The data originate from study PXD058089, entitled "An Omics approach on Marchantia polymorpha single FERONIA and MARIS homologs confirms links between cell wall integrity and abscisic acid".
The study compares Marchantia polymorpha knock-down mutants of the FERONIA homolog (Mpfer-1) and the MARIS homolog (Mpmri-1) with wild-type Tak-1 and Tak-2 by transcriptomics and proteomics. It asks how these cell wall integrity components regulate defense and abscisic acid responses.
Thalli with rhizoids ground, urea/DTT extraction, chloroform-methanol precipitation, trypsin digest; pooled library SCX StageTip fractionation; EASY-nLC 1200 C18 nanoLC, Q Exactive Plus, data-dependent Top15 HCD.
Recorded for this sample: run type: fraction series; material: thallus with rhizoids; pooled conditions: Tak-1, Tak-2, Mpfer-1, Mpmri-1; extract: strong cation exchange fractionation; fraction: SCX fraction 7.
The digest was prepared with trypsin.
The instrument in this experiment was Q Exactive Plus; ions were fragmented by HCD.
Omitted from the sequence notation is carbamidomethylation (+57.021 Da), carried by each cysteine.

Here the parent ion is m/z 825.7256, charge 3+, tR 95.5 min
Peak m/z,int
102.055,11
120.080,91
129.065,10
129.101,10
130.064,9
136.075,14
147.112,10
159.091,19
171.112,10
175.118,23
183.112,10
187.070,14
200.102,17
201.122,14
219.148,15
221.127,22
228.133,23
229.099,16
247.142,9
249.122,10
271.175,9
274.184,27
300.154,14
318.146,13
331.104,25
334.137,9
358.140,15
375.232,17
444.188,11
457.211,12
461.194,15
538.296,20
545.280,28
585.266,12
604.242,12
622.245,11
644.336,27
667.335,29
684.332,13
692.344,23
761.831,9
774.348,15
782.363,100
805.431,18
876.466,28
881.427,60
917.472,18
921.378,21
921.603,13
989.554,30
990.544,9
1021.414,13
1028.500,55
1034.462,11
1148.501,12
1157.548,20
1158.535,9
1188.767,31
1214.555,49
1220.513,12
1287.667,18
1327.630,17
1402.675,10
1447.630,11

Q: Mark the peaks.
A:
102.055,immonium E
120.080,immonium F
129.065,b2
136.075,immonium Y
171.112,int GL
175.118,y1
183.112,int TV-H2O
187.070,int GE
201.122,int TV
219.148,int FV-CO
228.133,b3
229.099,int PM
247.142,int FV
274.184,y2
300.154,int LGE
318.146,int M[Oxidation]GL
334.137,int GEF
358.140,int PME
375.232,y3
457.211,int VPME
538.296,y4
585.266,b6
604.242,int PMEVM[Oxidation]
667.335,y5
684.332,b7
782.363,y6
881.427,y7
1028.500,y8
1148.501,b11
1157.548,y9
1214.555,y10
1327.630,y11
1447.630,b14

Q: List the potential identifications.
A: AGVPMEVM[Oxidation]GLM[Oxidation]LGEFVDEYTVR - confident

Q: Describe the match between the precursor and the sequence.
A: We calculate m/z 825.7250, so the error is +0.7 ppm.

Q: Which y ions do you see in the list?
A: y1, y2, y3, y4, y5, y6, y7, y8, y9, y10 and y11.

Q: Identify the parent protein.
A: MPN domain-containing protein (AXG93_4142s1060, A0A176WMZ9), residues 123 to 144 (not unique: other genes encoding it, 2).